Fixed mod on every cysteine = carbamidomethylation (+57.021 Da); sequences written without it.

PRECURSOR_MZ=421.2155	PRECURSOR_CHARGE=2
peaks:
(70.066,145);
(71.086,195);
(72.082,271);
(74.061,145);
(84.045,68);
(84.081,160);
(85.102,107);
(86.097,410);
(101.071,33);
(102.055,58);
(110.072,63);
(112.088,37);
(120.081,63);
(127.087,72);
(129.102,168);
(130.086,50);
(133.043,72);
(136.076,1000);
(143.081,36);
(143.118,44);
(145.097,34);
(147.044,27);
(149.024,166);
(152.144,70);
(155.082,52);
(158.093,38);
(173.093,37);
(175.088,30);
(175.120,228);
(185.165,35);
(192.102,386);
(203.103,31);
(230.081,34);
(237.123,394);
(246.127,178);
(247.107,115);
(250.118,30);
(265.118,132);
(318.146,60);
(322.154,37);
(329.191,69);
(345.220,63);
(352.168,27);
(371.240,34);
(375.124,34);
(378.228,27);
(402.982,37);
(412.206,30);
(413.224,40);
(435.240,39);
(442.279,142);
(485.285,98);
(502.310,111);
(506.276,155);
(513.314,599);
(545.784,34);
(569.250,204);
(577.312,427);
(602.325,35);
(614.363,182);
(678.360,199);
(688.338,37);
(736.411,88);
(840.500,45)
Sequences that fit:
- YTAAIM[+15.9949]R [high, 99%]
Mods: oxidation on M6; Formula: C36H60N10O11S; Precursor error: +0.1 ppm; Intensity explained: 57%; Bonds covered: 6 of 6; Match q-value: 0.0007; Protein match: Isocitrate lyase (PA2634, Q9I0K4); Observed mass: 840.416 Da; Order not fixed by the main ion series: none
Ion assignments: imm. T (74.06); imm. L/I (86.10); imm. R-17 (112.09); imm. Y (136.08); internal-AA (143.08); internal-TA-28 (145.10); internal-TA-18 (155.08); y1-17 (158.09); internal-TA (173.09); y1 (175.12); a2 (237.12); b2-18 (247.11); b2 (265.12); b3-18 (318.15); y2 (322.15); y3-64 (371.24); p-18^2+ (412.21); y3 (435.24); y4-64 (442.28); y4 (506.28); y5-64 (513.31); y5 (577.31); y6-64 (614.36); y6 (678.36)

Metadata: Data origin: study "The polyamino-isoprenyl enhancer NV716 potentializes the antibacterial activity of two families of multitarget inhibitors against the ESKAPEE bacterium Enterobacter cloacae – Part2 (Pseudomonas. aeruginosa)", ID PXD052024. The material is from Pseudomonas aeruginosa BWHPSA046. Experimental condition: strain: PAO1; material: total cell lysate; extract: streptavidin enrichment of desthiobiotin-clicked proteins. Cleaved with trypsin. Instrument for these spectra: Q Exactive Plus. The peak lists were processed by MaxQuant, which moves fragments of known charge to their 1+ m/z.